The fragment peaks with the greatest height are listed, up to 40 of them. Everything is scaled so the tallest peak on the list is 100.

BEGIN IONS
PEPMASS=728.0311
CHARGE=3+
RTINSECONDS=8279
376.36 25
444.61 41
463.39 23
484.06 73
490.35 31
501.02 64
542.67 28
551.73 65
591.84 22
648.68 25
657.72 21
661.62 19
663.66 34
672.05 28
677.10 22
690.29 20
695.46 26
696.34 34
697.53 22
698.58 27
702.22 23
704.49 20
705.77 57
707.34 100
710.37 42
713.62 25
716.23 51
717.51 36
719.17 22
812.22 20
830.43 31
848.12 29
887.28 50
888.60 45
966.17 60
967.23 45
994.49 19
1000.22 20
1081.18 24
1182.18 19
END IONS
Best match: (+229.16)-FLPGSVGITDPC(+57.02)ESGNFR (0.85)
Calculated mass: 2181.0727 Da | Cleavages seen: 7 of 17 | Protein: Interleukin enhancer-binding factor 2 (ILF2, Q12905) | Species: Homo sapiens | Precursor neutral mass: 2181.071 Da | Termini: one end was not made by the enzyme
Assignments:
- b2, 490.35
- b9²⁺, 551.73
- y10²⁺, 591.84
- b11²⁺, 657.72
- y12²⁺, 677.10
- b6-H2O, 812.22
- b6, 830.43
- b7, 887.28
- y8, 966.17
- y8 isotope, 967.23
- y9, 1081.18
- y10, 1182.18

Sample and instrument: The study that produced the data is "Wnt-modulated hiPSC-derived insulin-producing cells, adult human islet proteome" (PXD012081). The sample was taken from Homo sapiens. Sample conditions: run type: fraction series; material: hiPSC-derived pancreatic endocrine cells and adult pancreatic islets (mixed in TMT pool); extract: basic pH reversed-phase peptide fraction. The enzyme used for digestion was trypsin. Spectra from Orbitrap Fusion, fragmentation method CID. Fragments were measured at unit resolution, so match them within 0.5 m/z.